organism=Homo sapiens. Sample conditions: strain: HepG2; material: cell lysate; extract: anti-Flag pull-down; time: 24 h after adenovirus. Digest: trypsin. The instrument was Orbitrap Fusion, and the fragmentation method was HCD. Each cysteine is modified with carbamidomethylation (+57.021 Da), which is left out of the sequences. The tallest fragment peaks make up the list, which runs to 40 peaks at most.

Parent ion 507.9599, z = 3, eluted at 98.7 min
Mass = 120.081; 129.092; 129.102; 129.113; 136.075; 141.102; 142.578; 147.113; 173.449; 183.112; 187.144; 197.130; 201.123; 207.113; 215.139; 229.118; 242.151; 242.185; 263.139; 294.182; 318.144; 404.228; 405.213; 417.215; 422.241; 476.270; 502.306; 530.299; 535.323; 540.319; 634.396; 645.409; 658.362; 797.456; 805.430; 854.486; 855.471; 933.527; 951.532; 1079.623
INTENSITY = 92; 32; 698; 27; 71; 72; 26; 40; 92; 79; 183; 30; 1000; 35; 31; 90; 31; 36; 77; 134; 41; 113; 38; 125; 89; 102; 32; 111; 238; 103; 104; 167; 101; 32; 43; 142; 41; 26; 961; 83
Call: DLTLKPGYVLQFK
Posterior probability: 0.99
Modified residues: none
Theoretical neutral mass: 1520.8603 Da
Share of listed intensity explained: 86%
Backbone bonds with an ion: 10 of 12
Protein match: Reelin (RELN, P78509)
Protein positions: 1292-1304
Species: Homo sapiens
Precursor neutral mass: 1520.858 Da
Stretches of unproven order: D1-L2, T3-L4
Peak identities: immonium F at 120.081, y_1-H2O at 129.102, immonium Y at 136.075, y_1 at 147.113, LT-CO internal at 187.144, LT-H2O internal at 197.130, a_2 at 201.123, LT internal at 215.139, b_2 at 229.118, LQ internal at 242.151, LK internal at 242.185, YV internal at 263.139, y_2 at 294.182, PGY internal at 318.144, y_3-H2O at 404.228, y_3-NH3 at 405.213, PGYV internal at 417.215, y_3 at 422.241, y_8++ at 476.270, PGYVL internal at 530.299, y_4 at 535.323, y_9++ at 540.319, y_5 at 634.396, y_6 at 797.456, y_7 at 854.486, y_8 at 951.532, y_9 at 1079.623